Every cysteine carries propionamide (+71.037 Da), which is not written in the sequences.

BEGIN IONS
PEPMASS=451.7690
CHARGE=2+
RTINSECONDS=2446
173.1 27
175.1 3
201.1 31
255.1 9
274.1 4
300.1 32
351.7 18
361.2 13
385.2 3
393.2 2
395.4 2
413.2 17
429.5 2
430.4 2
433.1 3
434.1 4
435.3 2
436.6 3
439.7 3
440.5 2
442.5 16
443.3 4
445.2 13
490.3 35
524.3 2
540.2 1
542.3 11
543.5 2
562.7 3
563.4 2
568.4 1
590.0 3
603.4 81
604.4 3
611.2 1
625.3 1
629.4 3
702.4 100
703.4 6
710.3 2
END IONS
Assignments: 173.1 = a(2); 175.1 = y(1); 201.1 = b(2); 274.1 = y(2); 300.1 = b(3); 351.7 = y(6)++; 361.2 = y(3); 413.2 = b(4); 442.5 = prec-H2O++; 490.3 = y(4); 524.3 = b(5)-H2O; 542.3 = b(5); 543.5 = b(5) isotope; 603.4 = y(5); 604.4 = y(5) isotope; 629.4 = b(6); 702.4 = y(6); 703.4 = y(6) isotope
Top candidate: SLVLESVR
Probability correct: 0.99
Mods: none
Explained intensity: 86%
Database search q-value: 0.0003
Precursor neutral mass: 901.523 Da

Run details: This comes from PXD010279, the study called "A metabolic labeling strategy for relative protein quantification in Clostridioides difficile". The material is from Clostridioides difficile 630. Cytosolic protein from sonicated cells, 14N sample mixed 1:1 with 15N heavy standard, SDS-PAGE with 10 gel slices, in-gel trypsin digestion, iRT peptides; nanoLC C18 80 min gradient, LTQ Orbitrap Velos Pro, top-20 DDA. Recorded for this sample: strain: 630Δerm; material: cells; extract: cytosolic protein fraction; medium: brain heart infusion (BHI) complex medium; time: late exponential phase; internal standard: 15N-labelled cells grown on 15N-CDCM. Proteins were proteolysed with trypsin. The peptide ions were fragmented by CID; the mass spectrometer was LTQ Orbitrap Velos. The fragment scans are low resolution (about ±0.5 m/z).